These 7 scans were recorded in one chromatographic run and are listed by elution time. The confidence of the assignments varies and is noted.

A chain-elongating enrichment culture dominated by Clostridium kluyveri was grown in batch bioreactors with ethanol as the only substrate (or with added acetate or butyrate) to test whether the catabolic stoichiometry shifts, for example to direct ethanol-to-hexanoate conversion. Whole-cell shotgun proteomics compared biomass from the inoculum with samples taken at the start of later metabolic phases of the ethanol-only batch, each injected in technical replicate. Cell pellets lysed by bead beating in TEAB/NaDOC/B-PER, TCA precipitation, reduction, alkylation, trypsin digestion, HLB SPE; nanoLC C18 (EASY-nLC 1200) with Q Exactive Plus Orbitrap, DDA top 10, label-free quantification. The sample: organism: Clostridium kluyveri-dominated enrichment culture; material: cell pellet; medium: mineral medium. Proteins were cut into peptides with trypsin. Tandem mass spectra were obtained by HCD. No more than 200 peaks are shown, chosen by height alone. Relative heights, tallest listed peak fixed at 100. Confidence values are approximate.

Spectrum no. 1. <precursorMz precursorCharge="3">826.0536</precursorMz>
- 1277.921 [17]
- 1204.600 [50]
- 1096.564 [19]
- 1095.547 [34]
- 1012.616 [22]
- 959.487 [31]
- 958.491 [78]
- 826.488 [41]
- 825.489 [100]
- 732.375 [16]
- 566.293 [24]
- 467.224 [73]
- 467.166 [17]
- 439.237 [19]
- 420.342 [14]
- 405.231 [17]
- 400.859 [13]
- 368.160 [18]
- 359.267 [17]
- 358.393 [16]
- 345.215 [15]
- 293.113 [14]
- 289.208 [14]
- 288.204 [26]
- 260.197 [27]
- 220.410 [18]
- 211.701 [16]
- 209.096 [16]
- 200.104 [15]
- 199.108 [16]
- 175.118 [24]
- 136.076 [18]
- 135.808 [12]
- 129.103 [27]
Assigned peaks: 175.12: y1 +R, 288.20: y2 +I, 958.49: y8, 1095.55: y9 +H, 200.10: b2 +AQ, 959.49: y8 iso1
Candidates, best first:
1. AQEEHPEAEM(ox)LVHPEVSEEIR selected as M+1 [0.90]
PTMs: oxidation on M10
Calculated monoisotopic mass: 2474.1384 Da
Bonds covered: 5 of 20
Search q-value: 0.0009

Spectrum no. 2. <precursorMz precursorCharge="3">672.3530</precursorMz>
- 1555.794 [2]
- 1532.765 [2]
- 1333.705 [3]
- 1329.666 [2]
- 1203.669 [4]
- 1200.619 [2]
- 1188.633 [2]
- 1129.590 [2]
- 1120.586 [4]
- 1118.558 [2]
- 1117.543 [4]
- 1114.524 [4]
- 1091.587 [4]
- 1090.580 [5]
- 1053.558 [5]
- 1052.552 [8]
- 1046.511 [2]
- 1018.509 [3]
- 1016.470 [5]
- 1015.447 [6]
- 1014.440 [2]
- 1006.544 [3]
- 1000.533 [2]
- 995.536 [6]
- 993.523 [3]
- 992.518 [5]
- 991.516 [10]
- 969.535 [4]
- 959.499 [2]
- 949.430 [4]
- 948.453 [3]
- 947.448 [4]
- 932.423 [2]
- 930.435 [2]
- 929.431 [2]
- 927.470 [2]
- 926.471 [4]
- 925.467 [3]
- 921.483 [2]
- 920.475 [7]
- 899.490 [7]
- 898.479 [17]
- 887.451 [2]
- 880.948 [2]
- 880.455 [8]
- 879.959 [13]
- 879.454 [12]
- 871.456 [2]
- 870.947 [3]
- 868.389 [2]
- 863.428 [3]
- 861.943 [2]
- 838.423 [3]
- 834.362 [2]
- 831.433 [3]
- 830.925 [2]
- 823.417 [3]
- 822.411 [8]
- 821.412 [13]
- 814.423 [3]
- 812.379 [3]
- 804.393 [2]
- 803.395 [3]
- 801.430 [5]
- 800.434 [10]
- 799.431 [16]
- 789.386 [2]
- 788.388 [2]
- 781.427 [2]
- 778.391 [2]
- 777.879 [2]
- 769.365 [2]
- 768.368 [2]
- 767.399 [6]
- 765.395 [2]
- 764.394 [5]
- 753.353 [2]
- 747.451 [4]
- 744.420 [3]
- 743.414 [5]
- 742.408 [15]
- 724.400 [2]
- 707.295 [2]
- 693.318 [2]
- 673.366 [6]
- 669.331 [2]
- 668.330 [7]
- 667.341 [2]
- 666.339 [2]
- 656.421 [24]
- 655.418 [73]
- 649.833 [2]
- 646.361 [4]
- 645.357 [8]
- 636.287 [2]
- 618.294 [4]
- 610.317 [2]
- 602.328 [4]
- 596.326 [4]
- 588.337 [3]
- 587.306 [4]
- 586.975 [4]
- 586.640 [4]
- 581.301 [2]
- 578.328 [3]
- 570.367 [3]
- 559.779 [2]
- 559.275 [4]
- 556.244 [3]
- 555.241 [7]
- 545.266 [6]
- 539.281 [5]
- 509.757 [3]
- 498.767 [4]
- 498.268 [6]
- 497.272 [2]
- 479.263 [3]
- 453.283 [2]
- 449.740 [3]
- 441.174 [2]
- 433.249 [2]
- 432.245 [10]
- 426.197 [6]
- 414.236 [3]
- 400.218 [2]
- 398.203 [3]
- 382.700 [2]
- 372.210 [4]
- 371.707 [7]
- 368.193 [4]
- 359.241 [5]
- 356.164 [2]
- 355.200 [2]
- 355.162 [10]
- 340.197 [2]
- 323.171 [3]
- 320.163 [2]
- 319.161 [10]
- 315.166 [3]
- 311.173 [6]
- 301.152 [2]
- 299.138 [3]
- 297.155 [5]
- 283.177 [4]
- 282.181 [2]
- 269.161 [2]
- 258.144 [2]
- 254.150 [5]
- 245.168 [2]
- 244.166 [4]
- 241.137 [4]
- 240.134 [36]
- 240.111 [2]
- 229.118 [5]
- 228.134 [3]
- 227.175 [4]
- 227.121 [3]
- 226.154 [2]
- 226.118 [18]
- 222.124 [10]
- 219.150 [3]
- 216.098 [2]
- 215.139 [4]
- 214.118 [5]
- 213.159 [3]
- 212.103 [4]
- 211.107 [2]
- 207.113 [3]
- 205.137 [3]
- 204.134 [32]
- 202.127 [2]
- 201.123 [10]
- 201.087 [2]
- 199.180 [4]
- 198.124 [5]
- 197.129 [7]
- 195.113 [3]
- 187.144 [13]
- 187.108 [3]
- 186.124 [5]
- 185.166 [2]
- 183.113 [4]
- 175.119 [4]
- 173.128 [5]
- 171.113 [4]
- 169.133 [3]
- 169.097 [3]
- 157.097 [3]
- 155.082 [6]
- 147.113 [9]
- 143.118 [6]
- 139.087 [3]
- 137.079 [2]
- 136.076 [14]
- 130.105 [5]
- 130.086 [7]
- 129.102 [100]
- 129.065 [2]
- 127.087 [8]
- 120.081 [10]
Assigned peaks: -
Candidates, best first: no reliable match

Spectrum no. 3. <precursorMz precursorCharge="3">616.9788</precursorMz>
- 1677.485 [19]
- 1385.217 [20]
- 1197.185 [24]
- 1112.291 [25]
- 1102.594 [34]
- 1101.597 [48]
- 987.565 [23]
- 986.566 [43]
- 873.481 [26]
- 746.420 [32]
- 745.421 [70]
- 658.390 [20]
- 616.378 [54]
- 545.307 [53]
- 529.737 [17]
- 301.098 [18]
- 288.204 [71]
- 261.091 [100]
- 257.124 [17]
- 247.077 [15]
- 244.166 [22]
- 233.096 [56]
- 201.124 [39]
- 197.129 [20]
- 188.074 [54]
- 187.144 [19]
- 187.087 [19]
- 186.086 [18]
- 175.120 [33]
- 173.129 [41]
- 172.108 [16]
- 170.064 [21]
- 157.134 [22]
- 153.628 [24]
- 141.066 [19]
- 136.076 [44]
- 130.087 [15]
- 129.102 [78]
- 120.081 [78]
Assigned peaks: 175.12: y1 +R, 545.31: y4 +QE(me)V, 658.39: y5 +I, 745.42: y6 +S, 873.48: y7 +Q, 986.57: y8 +L, 1101.60: y9 +D, 261.09: b2 +ME, 233.10: a2, 746.42: y6 iso1, 987.57: y8 iso1, 1102.59: y9 iso1
Candidates, best first:
1. MEIMDKDLQSIQE(me)VR [0.80]
2. MEIMDKDLQSIQEVR(me) [0.10]
The peaks do not settle the modification site.

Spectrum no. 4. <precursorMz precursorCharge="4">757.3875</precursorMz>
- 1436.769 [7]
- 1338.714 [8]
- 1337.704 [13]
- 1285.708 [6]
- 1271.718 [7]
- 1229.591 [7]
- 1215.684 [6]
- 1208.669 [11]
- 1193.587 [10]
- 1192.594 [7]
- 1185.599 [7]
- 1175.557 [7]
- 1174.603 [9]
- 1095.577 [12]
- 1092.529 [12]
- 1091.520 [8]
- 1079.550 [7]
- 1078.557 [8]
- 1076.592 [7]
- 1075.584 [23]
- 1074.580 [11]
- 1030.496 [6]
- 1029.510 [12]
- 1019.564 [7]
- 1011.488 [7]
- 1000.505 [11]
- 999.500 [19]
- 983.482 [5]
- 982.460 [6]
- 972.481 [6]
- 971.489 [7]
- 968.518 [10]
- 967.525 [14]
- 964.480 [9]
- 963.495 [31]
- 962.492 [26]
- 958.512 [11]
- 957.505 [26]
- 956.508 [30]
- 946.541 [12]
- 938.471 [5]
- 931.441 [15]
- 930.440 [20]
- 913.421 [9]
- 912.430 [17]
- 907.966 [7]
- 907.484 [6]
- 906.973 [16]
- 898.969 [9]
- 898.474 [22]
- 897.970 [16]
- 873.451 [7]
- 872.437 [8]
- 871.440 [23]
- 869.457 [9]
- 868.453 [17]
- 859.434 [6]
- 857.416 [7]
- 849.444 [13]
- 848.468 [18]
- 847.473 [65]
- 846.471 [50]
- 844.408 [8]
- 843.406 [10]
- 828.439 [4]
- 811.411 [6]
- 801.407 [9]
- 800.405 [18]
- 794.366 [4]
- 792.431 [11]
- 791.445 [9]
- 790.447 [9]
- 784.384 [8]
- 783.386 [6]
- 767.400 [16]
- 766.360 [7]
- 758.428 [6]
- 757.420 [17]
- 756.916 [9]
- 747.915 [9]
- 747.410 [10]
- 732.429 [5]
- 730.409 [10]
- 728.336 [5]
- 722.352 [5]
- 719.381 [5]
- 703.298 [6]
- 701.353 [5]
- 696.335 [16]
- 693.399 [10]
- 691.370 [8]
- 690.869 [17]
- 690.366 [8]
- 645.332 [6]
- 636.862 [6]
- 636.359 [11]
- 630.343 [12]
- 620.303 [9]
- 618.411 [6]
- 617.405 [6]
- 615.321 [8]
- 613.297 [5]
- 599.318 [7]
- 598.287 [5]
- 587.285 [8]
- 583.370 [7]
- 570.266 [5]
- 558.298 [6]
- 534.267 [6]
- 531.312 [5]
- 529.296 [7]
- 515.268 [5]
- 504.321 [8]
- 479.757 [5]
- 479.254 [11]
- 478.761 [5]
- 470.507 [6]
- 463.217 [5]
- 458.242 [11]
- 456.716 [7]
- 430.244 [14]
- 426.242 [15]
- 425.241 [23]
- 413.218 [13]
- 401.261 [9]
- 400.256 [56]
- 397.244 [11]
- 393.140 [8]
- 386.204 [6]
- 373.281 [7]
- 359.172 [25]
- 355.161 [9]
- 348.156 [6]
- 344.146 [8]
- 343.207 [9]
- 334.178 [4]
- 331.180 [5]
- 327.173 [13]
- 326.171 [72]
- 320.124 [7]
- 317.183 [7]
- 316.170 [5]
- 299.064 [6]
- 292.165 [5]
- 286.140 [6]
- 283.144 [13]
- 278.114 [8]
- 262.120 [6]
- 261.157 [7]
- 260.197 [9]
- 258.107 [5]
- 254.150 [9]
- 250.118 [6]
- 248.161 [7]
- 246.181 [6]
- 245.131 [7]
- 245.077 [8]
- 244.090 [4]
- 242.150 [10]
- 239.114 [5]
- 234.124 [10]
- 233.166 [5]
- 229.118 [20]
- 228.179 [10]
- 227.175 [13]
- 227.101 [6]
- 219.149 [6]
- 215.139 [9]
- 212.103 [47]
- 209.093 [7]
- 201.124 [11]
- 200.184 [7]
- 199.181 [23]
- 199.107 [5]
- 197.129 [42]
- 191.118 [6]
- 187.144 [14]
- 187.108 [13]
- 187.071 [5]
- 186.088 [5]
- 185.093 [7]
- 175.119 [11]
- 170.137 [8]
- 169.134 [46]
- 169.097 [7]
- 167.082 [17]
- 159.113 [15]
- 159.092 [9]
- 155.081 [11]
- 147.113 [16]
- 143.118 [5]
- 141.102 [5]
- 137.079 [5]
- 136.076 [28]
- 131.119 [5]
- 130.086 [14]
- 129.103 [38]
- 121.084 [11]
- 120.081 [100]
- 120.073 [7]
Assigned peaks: 147.11: y1 +K, 246.18: y2 +V, 400.26: y4 +PG, 529.30: y5 +E, 630.34: y6 +T, 767.40: y7 +H, 868.45: y8 +T, 967.53: y9 +V, 1095.58: y10 +Q, 1208.67: y11 +L, 1337.70: y12 +E, 1436.77: y13 +V, 792.43: y14²⁺ +F, 849.44: y15²⁺ +N, 897.97: y16²⁺ +P, 800.41: y22³⁺, 696.34: b6, 843.41: b7 +F, 930.44: b8 +S, 1029.51: b9 +V, 1229.59: b11 +EA, 794.37: b14²⁺ +PNF, 1078.56: b19²⁺, 129.10: y1-H2O, 130.09: y1-NH3, 912.43: b8-H2O, 913.42: b8-NH3, 456.72: b8-H2O²⁺, 1011.49: b9-H2O, 283.14: a2, 254.15: int(PGV), 258.11: int(GEA), 334.18: int(FSV), 348.16: int(EAF), 359.17: int(PNF), 386.20: int(KGEA), 458.24: int(PNFV), 463.22: int(FSVE), 587.29: int(PNFVE), 120.08: immonium F, 136.08: immonium Y, 121.08: immonium F iso1, 137.08: immonium Y iso1, 401.26: y4 iso1, 844.41: b7 iso1, 869.46: y8 iso1, 898.47: y16²⁺ iso1, 898.97: y16²⁺ iso2, 931.44: b8 iso1, 1338.71: y12 iso1
Candidates, best first:
1. FYKGEAFSVEAPNFVELQVTHTEPGVK selected as M+3 [0.98]
PTMs: none
Calculated monoisotopic mass: 3022.5076 Da
Bonds covered: 20 of 26
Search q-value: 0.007

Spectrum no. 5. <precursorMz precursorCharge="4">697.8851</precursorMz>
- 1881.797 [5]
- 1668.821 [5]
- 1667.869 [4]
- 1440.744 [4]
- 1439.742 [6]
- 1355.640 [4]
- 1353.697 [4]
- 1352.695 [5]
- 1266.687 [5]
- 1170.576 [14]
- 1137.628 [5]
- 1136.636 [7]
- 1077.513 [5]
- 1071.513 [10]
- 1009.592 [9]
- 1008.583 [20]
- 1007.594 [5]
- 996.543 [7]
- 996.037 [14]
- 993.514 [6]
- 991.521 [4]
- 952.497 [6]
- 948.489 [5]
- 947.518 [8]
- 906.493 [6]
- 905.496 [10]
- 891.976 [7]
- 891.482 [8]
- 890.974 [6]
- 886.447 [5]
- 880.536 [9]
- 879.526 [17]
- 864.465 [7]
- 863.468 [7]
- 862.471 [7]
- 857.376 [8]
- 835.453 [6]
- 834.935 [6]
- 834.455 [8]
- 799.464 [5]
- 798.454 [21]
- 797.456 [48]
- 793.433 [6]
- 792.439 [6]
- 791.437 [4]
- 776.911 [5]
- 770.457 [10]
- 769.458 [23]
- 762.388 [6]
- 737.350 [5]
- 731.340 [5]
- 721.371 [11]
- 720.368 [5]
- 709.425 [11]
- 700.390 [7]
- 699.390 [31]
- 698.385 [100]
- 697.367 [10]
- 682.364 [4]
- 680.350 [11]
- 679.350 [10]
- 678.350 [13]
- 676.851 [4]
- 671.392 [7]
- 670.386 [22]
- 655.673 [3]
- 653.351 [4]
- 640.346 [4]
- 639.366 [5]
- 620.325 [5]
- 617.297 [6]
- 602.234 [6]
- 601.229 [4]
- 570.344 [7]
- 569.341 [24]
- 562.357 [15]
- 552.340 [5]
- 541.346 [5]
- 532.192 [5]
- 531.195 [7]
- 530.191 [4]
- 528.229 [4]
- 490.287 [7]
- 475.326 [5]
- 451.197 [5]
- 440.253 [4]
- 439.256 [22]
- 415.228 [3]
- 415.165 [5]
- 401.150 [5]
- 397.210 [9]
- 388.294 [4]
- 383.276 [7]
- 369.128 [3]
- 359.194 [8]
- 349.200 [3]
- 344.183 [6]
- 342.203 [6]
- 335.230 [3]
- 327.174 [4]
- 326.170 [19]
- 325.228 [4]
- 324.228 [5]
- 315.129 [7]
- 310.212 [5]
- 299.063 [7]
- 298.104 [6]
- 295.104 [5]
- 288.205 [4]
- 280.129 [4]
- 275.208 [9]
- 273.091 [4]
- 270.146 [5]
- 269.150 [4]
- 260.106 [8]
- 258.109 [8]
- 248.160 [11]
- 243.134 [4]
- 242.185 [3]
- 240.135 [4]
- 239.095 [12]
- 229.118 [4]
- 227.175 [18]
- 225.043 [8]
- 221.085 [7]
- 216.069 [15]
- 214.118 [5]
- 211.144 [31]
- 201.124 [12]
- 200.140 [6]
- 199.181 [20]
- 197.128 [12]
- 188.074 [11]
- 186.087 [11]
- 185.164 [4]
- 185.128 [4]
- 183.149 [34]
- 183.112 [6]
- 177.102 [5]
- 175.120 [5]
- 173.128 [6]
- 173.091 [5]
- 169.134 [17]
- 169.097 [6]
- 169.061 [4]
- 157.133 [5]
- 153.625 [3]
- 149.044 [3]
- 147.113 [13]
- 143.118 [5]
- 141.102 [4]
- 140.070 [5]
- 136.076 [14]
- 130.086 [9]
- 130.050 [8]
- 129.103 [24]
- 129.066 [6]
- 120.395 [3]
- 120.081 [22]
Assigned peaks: 147.11: y1 +K, 275.21: y2 +K, 388.29: y3 +I, 475.33: y4 +S, 562.36: y5 +S, 709.43: y6 +F, 879.53: y8 +GL, 1008.58: y9 +E, 1136.64: y10 +Q, 1352.70: y12 +SE, 676.85: y12²⁺, 1439.74: y13 +S, 720.37: y13²⁺, 776.91: y14²⁺ +L, 1667.87: y15 +D, 890.97: y16²⁺ +I, 947.52: y17²⁺ +L, 996.04: y18²⁺ +P, 383.28: b3 +RII, 569.34: b5 +GE, 797.46: b7 +EV, 1007.59: b9 +PL, 129.10: y1-H2O, 130.09: y1-NH3, 541.35: a5, 769.46: a7, 310.21: int(VPL), 315.13: int(QEG), 324.23: int(PLI), 326.17: int(EVP), 342.20: int(LID), 439.26: int(EVPL), 552.34: int(PLIDL), 120.08: immonium F, 327.17: int(EVP) iso1, 570.34: b5 iso1, 770.46: a7 iso1, 798.45: b7 iso1, 799.46: b7 iso2, 880.54: y8 iso1, 891.48: y16²⁺ iso1, 891.98: y16²⁺ iso2, 996.54: y18²⁺ iso1, 1009.59: y9 iso1, 1353.70: y12 iso1, 1440.74: y13 iso1
Candidates, best first:
1. RIIGEEVPLIDLSSEQEGLFSSIKK selected as M+1 [0.99]
PTMs: none
Calculated monoisotopic mass: 2786.5066 Da
Bonds covered: 18 of 24
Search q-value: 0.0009

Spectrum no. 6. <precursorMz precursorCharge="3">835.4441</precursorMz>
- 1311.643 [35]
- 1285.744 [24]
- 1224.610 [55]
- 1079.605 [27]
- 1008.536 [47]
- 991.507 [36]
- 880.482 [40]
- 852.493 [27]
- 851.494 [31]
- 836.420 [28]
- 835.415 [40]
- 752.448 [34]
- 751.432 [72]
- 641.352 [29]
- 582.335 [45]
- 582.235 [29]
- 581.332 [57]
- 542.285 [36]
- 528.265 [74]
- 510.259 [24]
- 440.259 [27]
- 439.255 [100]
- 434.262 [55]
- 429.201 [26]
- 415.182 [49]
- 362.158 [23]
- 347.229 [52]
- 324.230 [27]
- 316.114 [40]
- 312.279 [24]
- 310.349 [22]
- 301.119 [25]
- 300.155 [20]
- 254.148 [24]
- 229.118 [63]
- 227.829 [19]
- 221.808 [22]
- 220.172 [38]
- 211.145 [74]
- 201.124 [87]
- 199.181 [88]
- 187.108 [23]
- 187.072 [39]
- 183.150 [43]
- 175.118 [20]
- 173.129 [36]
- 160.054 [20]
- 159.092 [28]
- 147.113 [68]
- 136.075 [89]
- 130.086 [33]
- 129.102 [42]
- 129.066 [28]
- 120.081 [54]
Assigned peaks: 147.11: y1 +K, 347.23: y3 +SI, 434.26: y4 +S, 581.33: y5 +F, 751.43: y7 +GL, 880.48: y8 +E, 1008.54: y9 +Q, 1224.61: y11 +SE, 1311.64: y12 +S, 542.29: b5, 641.35: b6 +V, 851.49: b8 +PL, 1079.61: b10 +ID, 129.10: y1-H2O, 130.09: y1-NH3, 991.51: y9-NH3, 199.18: a2, 300.16: int(IGE), 316.11: int(GEE), 324.23: int(PLI), 415.18: int(GEEV), 429.20: int(IGEE), 439.26: int(EVPL), 120.08: immonium F, 440.26: int(EVPL) iso1, 582.34: y5 iso1, 852.49: b8 iso1
Candidates, best first:
1. IIGEEVPLIDLSSEQEGLFSSIK selected as M+1 [0.99]
PTMs: none
Calculated monoisotopic mass: 2502.3105 Da
Bonds covered: 13 of 22
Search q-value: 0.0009

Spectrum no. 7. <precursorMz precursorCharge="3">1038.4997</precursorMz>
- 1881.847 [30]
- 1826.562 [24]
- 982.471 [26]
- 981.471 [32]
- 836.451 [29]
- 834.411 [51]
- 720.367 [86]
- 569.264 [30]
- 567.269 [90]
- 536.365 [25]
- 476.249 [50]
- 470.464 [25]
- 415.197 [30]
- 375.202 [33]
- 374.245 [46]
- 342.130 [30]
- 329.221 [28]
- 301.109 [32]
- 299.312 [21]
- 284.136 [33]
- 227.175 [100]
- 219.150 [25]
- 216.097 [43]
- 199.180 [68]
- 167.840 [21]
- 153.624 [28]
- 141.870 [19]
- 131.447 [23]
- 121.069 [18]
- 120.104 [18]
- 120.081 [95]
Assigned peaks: 375.20: y3 +NNK, 476.25: y4 +T, 720.37: y6 +PF, 834.41: y7 +N, 981.47: y8 +F, 415.20: b3 +WDL, 120.08: immonium F, 982.47: y8 iso1
Candidates, best first:
1. WDLLNQLN(deam)GAFSTGNTASQLFNPFTNNK [0.35]
2. WDLLNQLNGAFSTGN(deam)TASQLFNPFTNNK [0.10]
3. WDLLN(deam)QLNGAFSTGNTASQLFNPFTNNK [0.10]